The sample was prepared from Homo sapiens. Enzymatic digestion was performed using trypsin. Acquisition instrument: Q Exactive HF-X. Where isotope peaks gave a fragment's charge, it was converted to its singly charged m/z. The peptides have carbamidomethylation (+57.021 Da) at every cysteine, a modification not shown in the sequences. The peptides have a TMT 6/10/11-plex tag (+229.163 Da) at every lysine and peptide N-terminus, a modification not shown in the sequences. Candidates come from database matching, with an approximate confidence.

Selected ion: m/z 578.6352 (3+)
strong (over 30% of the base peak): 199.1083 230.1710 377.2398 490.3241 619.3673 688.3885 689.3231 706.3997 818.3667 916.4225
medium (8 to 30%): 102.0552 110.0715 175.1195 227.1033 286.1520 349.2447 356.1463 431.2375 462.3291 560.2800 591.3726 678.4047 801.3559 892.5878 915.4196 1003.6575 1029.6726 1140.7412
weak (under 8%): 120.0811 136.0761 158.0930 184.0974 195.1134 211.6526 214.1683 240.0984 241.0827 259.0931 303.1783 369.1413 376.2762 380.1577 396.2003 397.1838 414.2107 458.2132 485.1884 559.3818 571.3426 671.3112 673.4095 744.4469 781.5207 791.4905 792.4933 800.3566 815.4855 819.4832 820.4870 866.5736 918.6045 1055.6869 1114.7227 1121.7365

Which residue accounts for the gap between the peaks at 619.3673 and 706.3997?
Gap of 87.0324 observed, consistent with residue mass 87.0320 for serine (S).

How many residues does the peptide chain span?
12 amino acid residues.

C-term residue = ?
R, that is, arginine.

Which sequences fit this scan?
FLESLPEEEQQR, probability 0.99

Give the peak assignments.
102.0552  immonium E
120.0811  immonium F
158.0930  y1-NH3
175.1195  y1
199.1083  int(PE-CO)
227.1033  int(PE)
230.1710  cleaved tag
241.0827  int(EE-H2O)
259.0931  int(EE)
286.1520  y2-NH3
303.1783  y2
349.2447  a1
356.1463  int(PEE)
377.2398  b1
414.2107  y3-NH3
431.2375  y3
458.2132  y7++
462.3291  a2
485.1884  int(PEEE)
490.3241  b2
560.2800  y4
591.3726  a3
619.3673  b3
671.3112  y5-H2O
678.4047  a4
688.3885  b4-H2O
689.3231  y5
706.3997  b4
791.4905  a5
800.3566  y6-H2O
818.3667  y6
819.4832  b5
915.4196  y7

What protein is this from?
Nucleolar transcription factor 1 (UBTF, P17480), residues 361 to 372.

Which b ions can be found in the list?
b1, b2, b3, b4 and b5.

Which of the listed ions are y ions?
y1, y2, y3, y4, y5, y6 and y7.

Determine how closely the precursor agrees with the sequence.
The calculated m/z equals 578.6351; accordingly, the error equals +0.2 ppm.